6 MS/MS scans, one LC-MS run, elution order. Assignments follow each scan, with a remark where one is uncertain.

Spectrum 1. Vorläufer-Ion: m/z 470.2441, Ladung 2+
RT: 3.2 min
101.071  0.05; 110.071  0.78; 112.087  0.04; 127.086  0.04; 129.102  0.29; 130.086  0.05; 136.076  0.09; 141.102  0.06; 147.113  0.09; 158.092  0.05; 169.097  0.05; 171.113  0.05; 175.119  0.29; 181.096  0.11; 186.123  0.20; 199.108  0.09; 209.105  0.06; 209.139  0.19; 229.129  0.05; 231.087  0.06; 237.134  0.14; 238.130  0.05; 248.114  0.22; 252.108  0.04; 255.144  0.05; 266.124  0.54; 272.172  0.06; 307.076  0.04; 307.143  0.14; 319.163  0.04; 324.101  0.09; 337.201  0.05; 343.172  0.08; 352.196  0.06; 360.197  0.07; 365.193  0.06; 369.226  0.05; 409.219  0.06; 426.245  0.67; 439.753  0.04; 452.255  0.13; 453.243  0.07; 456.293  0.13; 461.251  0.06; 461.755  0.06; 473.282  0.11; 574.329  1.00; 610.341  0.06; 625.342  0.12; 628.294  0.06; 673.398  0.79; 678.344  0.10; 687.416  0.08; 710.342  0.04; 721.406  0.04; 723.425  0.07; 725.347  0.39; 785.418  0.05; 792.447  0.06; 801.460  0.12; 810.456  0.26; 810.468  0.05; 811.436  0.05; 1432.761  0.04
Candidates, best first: none found

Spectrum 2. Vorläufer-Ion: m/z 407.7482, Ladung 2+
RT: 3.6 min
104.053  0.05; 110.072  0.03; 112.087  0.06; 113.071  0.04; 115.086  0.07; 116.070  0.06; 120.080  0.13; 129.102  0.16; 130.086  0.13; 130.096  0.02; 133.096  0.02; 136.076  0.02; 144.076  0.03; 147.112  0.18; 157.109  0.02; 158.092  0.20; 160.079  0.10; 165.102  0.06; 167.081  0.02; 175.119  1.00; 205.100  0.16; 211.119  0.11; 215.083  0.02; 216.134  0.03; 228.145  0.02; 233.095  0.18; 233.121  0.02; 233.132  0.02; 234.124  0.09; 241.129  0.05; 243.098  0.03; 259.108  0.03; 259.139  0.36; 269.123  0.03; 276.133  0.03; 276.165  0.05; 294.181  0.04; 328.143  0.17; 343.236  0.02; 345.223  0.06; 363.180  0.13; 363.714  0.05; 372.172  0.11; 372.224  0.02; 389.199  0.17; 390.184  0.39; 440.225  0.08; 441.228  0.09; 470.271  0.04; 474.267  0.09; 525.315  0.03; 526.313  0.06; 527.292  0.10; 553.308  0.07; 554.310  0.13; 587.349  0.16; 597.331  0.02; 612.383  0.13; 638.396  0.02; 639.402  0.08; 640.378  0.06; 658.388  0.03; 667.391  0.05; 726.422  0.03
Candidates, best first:
* ARLEGLR (probable, 90%)
PTMs: none
Precursor error: -0.3 ppm
Bond coverage: 6 of 6
Interpreted peaks:
112.087: immonium R-NH3
157.109: y1-H2O
158.092: y1-NH3
175.119: y1
211.119: b2-NH3
228.145: b2
294.181: y5^2
345.223: y3
363.714: y6-NH3^2
372.224: y6^2
470.271: b4
474.267: y4
527.292: b5
587.349: y5
612.383: a6
640.378: b6
726.422: y6-NH3

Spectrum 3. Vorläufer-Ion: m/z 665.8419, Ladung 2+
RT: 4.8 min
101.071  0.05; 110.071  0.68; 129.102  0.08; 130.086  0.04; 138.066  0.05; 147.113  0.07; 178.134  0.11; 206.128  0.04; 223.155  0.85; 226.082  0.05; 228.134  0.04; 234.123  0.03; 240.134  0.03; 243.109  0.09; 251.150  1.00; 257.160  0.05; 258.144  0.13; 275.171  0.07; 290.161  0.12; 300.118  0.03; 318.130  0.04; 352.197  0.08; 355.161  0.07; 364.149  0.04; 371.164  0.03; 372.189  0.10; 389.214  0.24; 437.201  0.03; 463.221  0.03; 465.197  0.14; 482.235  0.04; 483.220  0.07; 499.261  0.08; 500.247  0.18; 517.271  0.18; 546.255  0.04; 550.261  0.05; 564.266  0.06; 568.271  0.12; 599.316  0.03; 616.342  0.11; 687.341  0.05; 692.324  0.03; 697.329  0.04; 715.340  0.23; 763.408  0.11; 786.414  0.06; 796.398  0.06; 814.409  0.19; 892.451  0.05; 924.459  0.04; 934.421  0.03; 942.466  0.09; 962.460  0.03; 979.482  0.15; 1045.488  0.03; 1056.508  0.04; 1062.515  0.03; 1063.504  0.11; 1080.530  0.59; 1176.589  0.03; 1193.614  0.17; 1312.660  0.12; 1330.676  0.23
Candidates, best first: not identified

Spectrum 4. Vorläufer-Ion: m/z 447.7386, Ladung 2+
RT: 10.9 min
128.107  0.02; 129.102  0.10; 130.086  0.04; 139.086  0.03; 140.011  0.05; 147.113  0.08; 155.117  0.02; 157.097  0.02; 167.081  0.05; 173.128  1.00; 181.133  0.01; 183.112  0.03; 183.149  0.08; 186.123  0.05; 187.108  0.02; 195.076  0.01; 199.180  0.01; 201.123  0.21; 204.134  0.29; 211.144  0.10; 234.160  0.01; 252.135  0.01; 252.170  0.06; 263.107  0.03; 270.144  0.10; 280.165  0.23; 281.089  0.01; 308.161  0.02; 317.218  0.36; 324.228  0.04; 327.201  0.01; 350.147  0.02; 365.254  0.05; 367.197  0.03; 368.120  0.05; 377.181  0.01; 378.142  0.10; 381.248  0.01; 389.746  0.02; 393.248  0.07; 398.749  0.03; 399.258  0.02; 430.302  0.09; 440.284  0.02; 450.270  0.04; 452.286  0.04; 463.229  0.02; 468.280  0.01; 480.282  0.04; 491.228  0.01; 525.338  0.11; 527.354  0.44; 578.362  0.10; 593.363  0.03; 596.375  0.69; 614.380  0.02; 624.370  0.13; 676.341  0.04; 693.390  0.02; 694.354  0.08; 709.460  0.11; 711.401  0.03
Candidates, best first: no peptide assigned

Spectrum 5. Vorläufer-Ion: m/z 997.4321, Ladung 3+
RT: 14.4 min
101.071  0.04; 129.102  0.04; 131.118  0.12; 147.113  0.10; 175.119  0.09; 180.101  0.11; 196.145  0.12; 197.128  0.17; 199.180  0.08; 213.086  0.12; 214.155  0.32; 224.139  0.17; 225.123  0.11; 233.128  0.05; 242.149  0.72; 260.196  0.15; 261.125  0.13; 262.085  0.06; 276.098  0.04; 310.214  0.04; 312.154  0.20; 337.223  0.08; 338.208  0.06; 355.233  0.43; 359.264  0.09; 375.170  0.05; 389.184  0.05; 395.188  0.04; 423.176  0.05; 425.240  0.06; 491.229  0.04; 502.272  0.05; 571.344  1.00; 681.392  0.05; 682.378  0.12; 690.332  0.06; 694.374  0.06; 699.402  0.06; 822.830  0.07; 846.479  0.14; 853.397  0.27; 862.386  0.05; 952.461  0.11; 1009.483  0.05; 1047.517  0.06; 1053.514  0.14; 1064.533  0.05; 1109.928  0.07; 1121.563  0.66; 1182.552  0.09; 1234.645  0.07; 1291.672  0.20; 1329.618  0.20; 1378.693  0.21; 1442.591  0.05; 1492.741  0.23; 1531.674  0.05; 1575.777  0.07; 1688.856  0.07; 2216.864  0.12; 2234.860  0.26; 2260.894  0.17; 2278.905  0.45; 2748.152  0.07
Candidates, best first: not identified

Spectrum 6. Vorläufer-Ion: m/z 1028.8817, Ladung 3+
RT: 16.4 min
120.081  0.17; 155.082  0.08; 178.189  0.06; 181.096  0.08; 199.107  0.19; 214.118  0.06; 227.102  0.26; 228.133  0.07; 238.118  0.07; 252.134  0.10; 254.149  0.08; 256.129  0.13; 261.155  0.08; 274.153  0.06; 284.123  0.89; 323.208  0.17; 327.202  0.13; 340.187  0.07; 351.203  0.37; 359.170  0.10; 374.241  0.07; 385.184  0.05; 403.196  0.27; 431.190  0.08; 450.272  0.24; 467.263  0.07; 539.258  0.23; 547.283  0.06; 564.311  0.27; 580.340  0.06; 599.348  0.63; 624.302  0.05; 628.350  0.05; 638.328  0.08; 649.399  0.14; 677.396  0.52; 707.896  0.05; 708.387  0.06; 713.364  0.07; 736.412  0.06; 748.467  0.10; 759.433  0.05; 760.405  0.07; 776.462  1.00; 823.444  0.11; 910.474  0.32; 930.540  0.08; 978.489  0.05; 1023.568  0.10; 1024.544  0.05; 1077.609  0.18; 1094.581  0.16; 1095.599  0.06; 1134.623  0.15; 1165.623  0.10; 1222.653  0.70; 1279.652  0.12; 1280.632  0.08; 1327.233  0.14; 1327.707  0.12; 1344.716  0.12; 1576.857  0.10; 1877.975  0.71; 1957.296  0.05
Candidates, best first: none found

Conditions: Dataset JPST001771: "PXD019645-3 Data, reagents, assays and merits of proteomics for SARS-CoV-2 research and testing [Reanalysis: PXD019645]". The study provides deep proteomes of cell line models used in SARS-CoV-2 research (Calu-3, Caco-2, ACE2-transfected A549, Vero E6) and follows proteome changes upon SARS-CoV-2 infection of Vero E6 cells. It also builds spectral libraries for DIA and PRM assays of viral proteins. Conditions of this sample: material: cells. Proteins were digested with trypsin. Acquired on Orbitrap Fusion Lumos.